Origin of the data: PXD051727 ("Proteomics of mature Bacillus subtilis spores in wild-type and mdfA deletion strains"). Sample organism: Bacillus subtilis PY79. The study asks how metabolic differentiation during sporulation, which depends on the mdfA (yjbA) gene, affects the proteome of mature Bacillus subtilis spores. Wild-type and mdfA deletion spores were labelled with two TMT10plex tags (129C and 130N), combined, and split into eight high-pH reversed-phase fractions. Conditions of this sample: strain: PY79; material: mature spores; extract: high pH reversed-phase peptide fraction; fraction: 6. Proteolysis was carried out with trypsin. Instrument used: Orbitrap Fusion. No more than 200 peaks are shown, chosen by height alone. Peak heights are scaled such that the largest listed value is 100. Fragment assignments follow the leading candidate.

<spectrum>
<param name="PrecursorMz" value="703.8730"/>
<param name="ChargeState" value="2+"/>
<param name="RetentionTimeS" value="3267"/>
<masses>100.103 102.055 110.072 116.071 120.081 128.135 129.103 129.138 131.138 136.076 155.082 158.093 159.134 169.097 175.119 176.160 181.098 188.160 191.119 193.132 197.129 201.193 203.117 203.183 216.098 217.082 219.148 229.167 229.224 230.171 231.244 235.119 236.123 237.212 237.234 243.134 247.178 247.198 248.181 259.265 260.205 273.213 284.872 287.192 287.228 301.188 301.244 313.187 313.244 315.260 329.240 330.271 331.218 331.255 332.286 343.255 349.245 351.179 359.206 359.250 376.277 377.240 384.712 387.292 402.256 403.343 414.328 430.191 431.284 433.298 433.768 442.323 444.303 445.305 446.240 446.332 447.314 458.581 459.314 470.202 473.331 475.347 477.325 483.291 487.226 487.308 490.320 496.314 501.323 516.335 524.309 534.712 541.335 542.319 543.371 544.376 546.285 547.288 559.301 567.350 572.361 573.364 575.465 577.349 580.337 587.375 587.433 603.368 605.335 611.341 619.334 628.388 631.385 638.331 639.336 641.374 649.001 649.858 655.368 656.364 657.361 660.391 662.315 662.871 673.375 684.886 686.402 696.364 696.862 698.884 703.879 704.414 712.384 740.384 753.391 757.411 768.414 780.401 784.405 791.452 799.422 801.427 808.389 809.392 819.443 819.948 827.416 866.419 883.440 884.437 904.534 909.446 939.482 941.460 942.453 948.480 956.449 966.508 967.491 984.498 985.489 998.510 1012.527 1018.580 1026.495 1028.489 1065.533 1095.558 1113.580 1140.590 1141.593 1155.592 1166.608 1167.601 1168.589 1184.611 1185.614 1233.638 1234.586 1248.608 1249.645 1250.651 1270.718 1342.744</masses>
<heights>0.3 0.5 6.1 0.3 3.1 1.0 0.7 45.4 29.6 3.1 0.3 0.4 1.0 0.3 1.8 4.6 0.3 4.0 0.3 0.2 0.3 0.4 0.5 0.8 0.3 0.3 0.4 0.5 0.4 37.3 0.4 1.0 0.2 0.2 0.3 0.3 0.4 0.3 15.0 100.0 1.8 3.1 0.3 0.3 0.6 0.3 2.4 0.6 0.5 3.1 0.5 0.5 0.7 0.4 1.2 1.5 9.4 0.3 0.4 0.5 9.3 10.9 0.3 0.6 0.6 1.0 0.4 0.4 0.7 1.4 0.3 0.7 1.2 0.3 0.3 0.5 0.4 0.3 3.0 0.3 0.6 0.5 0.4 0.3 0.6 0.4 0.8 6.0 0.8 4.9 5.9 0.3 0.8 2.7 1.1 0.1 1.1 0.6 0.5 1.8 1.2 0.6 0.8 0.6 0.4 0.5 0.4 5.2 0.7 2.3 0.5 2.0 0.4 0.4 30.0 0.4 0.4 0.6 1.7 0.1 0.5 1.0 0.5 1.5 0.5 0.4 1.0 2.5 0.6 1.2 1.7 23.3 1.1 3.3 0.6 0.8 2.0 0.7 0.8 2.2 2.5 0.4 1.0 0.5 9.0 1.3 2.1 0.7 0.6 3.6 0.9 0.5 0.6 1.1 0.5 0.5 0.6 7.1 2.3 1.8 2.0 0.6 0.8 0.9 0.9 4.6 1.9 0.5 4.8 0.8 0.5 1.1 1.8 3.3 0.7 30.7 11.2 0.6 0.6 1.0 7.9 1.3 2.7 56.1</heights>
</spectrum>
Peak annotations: 376.277 is y1 +K(+229.16) | 580.337 is y3 +GM(+15.99) | 768.414 is y5 +TS | 384.712 is y5^2 | 883.440 is y6 +N(+0.98) | 377.240 is b1 +(+229.16)-F | 524.309 is b2 +F | 639.336 is b3 +N(+0.98) | 740.384 is b4 +T | 827.416 is b5 +S | 884.437 is b6 +G | 359.250 is y1-NH3 | 459.314 is y2-CH4SO | 516.335 is y3-CH4SO | 603.368 is y4-CH4SO | 704.414 is y5-CH4SO | 819.443 is y6-CH4SO | 966.508 is y7-CH4SO | 866.419 is b6-H2O | 349.245 is a1 | 496.314 is a2 | 611.341 is a3 | 712.384 is a4 | 799.422 is a5 | 703.879 is prec^2 | 120.081 is Imm-F | 230.171 is intact tag | 128.135 is tag reporter | 129.138 is tag reporter | 131.138 is tag reporter
Sequence: (+229.16)-FFN(+0.98)TSGM(+15.99)K(+229.16)
Match probability: 99%
Other possibilities: nothing close
Precursor error: -0.2 ppm; Intensity explained: 42%; Backbone bonds with an ion: 7 of 7; Observed mass: 1405.731 Da; Residues whose order the peaks leave open: none